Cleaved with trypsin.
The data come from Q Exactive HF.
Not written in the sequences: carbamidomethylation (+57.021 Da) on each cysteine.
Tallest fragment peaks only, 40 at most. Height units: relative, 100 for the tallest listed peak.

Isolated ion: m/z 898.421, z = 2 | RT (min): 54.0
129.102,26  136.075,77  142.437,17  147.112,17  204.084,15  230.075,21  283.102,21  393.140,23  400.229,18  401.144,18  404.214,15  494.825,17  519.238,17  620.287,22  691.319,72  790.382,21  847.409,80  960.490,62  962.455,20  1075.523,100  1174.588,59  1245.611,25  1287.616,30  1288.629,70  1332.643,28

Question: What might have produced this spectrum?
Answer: ENGYSAVDLGVATDQEK
ID confidence: very high

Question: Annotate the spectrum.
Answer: 129.10 y1-H2O, 136.08 immonium Y, 147.11 y1, 283.10 b3-H2O, 404.21 y3, 519.24 y4, 620.29 y5, 691.32 y6, 790.38 y7, 847.41 y8, 960.49 y9, 1075.52 y10, 1174.59 y11, 1245.61 y12, 1332.64 y13

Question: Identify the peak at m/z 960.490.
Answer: m/z 960.490, ion y9, the last 9 residues (LGVATDQEK), charge 1+.

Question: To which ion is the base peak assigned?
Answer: m/z 1075.523, ion y10, the last 10 residues (DLGVATDQEK), charge 1+.

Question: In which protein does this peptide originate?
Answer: MoaB/Mog domain-containing protein (A0A7M7QWC9), residues 426 to 442.